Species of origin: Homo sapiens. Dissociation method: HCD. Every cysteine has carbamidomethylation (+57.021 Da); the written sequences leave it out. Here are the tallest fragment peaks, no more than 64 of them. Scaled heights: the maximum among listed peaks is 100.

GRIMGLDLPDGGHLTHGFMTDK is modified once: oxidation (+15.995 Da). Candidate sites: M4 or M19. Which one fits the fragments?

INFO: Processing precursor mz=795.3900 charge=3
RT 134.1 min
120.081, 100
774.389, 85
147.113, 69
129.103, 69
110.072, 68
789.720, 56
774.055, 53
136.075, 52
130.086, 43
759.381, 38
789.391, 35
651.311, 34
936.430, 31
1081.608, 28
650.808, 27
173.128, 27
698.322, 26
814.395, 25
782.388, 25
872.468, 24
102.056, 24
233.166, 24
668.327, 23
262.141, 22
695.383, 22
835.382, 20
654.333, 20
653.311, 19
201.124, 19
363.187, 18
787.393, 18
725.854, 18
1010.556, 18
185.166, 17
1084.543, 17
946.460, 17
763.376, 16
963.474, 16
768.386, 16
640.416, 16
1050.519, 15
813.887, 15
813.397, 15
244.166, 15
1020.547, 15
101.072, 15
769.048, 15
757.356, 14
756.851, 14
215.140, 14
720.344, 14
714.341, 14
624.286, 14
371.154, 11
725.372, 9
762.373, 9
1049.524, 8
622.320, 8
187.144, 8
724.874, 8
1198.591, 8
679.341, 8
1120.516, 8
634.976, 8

M4 is the site: GRIM(ox)GLDLPDGGHLTHGFMTDK. It is M4, and not M19, that fits y12++ at 650.808, b7 at 759.381 and y8 at 936.430.

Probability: 99%
Assigned peaks:
110.072	imm. H
120.081	imm. F
129.103	y1-H2O
130.086	y1-NH3
147.113	y1
187.144	internal-LT-CO
215.140	internal-LT
262.141	y2
363.187	y3
650.808	y12++
651.311	y12++ M+1
668.327	b13++
695.383	b7-CH4SO
698.322	y6
724.874	b14++
725.372	b14++ M+1
756.851	y14++
757.356	y14++ M+1
759.381	b7
774.055	precursor-CH4SO+++
774.389	precursor-CH4SO+++ M+1
789.391	precursor-H2O+++
789.720	precursor-NH3+++
813.397	y15++
835.382	y7
872.468	b8
936.430	y8
1020.547	b10-CH4SO
1049.524	y9
1084.543	b10
1198.591	b12